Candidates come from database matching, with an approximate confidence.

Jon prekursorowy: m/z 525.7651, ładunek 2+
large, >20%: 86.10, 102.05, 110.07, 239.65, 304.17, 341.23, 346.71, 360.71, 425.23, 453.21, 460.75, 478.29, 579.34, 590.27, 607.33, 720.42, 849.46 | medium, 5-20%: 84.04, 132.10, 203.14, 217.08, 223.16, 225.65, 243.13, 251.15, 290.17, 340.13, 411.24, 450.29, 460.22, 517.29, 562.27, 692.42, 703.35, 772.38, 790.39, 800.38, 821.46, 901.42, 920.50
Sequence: HLSDHLSEL
Certainty: very high, 99%
Elemental formula: C45H71N13O16
Calculated monoisotopic mass: 1049.5142 Da
Precursor error: +1.4 ppm
Cleavages seen: 6 of 8
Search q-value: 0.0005
Protein match: U5 small nuclear ribonucleoprotein 200 kDa helicase (SNRNP200, O75643)
Protein positions: 1780-1788
Residues whose order the peaks leave open: H1-L2, S3-D4
Marked peaks:
- 132.10: y1
- 800.38: y7
- 251.15: b2
- 453.21: b4
- 590.27: b5
- 703.35: b6
- 790.39: b7
- 460.22: b8^2+
- 243.13: y2-H2O
- 772.38: b7-H2O
- 901.42: b8-H2O
- 223.16: a2
- 562.27: a5
- 340.13: int. SDH
- 84.04: imm(E-H2O)
- 86.10: imm(L/I)
- 102.05: imm(E)
- 110.07: imm(H)
Probably co-isolated: RLAHEIEAL (2+, m/z 526.30): y2 203.14, b3 341.23, b4 478.29, b5 607.33, b6 720.42, b7 849.46, b8 920.50

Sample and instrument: Material from Homo sapiens was analysed. Enzyme field: none; sample not digested. Mass spectrometer used: Orbitrap Fusion.